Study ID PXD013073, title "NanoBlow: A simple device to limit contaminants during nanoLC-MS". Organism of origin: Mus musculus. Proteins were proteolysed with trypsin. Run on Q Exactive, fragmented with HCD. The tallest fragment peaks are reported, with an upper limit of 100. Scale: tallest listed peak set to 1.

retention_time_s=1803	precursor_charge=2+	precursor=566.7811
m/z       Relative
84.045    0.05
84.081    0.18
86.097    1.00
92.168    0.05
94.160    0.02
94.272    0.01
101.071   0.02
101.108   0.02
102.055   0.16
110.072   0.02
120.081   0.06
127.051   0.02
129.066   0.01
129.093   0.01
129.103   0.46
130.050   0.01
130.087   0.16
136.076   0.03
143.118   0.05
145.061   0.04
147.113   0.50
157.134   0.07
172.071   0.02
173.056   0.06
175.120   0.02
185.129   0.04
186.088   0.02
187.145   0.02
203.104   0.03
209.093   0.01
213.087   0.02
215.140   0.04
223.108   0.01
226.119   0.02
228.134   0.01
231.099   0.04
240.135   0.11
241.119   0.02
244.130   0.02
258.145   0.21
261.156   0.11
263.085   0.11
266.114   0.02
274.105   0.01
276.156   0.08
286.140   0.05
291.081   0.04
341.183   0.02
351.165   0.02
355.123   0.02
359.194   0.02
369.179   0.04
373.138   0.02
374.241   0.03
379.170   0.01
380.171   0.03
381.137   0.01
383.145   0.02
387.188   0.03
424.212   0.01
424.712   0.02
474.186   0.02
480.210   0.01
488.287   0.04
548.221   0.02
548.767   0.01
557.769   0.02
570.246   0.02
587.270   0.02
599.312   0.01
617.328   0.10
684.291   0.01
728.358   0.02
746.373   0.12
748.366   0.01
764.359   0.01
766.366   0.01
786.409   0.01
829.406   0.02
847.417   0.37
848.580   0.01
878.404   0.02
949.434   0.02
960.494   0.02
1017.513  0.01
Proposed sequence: KEEAEAEAQK [fairly high]
Modified residues: none
Molecular formula: C46H77N13O20
Precursor mass error: +6.1 ppm
Bonds covered: 4 of 9
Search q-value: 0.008
Protein: Sarcoglycan, epsilon (Sgce, F6ULV5)
Residues: 31-40
Measured neutral mass: 1131.548 Da
Identified fragments: 84.045 -> imm. E-H2O | 84.081 -> imm. K-NH3 | 101.071 -> imm. Q | 101.108 -> a1+ | 102.055 -> imm. E | 129.103 -> y1-H2O+ | 130.087 -> y1-NH3+ | 147.113 -> y1+ | 240.135 -> b2-H2O+ | 241.119 -> b2-NH3+ | 258.145 -> b2+ | 359.194 -> a3+ | 369.179 -> b3-H2O+ | 387.188 -> b3+ | 557.769 -> precursor-H2O++ | 570.246 -> b5-NH3+ | 587.270 -> b5+ | 728.358 -> y7-H2O+ | 746.373 -> y7+